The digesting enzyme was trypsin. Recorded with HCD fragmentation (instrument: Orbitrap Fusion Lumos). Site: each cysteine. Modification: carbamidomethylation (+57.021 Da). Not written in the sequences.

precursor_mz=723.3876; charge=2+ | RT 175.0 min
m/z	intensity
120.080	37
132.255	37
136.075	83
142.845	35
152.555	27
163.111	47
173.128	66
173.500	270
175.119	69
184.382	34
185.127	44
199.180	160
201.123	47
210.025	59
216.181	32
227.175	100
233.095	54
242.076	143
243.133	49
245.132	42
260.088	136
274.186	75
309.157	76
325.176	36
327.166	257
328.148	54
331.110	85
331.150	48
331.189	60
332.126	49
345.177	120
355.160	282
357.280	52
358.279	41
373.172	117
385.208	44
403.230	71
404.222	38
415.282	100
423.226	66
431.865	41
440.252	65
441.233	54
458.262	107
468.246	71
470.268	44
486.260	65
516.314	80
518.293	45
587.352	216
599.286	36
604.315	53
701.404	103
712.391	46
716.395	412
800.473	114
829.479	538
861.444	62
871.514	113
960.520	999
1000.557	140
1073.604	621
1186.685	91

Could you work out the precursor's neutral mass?
Neutral mass = 2 × (m/z − 1.00728) = 1444.761 Da.

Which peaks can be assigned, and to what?
y(8) = 960.52 | y(9) = 1073.60 | y(7) = 829.48 | y(6) = 716.40 | b(4)-H2O = 355.16 | y(5) = 587.35 | int(II-CO) = 199.18 | b(3)-H2O = 242.08 | b(3) = 260.09 | a(4) = 345.18 | b(4) = 373.17 | a(5) = 458.26 | int(II) = 227.18 | y(10) = 1186.69 | y(4) = 516.31 | y(2) = 274.19 | b(5)-H2O = 468.25 | y(3) = 403.23 | int(SI-CO) = 173.13 | b(5) = 486.26 | int(LE) = 243.13 | int(SI) = 201.12 | int(AL) = 185.13 | int(IM) = 245.13 | b(6)-H2O = 599.29

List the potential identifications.
GN(+0.98)SIIMLEALERV (prob. 0.98)

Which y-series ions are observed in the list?
y2, y3, y4, y5, y6, y7, y8, y9 and y10.